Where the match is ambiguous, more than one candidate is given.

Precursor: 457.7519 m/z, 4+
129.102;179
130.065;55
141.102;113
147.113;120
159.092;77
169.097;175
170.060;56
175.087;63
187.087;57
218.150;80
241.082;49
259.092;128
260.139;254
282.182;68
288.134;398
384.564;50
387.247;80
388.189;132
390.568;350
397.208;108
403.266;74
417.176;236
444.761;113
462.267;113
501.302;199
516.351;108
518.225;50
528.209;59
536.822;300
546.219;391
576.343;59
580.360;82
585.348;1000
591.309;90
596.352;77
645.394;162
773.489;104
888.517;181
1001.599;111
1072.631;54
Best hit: TWEEIPALDKELK[Carbamidomethyl]AK [0.90]
Molecular formula: C83H134N20O26; Matched intensity: 87%; Bonds covered: 13 of 14; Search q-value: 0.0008; Source protein: Maltose/maltodextrin-binding periplasmic protein (malE, P0AEX9); Residues: 154-168; Protein's organism: Escherichia coli; Order taken from the database: T1-W2
Peaks accounted for:
147.113: y1
218.150: y2
403.266: y3
516.351: y4
645.394: y5
773.489: y6
387.247: y6^2+
888.517: y7
444.761: y7^2+
1001.599: y8
501.302: y8^2+
1072.631: y9
536.822: y9^2+
585.348: y10^2+
390.568: y10^3+
288.134: b2
417.176: b3
546.219: b4
129.102: y1-H2O
576.343: y10-H2O^2+
528.209: b4-H2O
260.139: a2
518.225: a4
141.102: internal PA-CO
169.097: internal PA
241.082: internal EE-H2O
259.092: internal EE
282.182: internal IPA
397.208: internal PALD
159.092: Imm-W

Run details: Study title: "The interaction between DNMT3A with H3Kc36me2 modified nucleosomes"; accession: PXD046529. The sample was prepared from Homo sapiens. For digestion, trypsin was used. Note that the instrument was Orbitrap Fusion Lumos.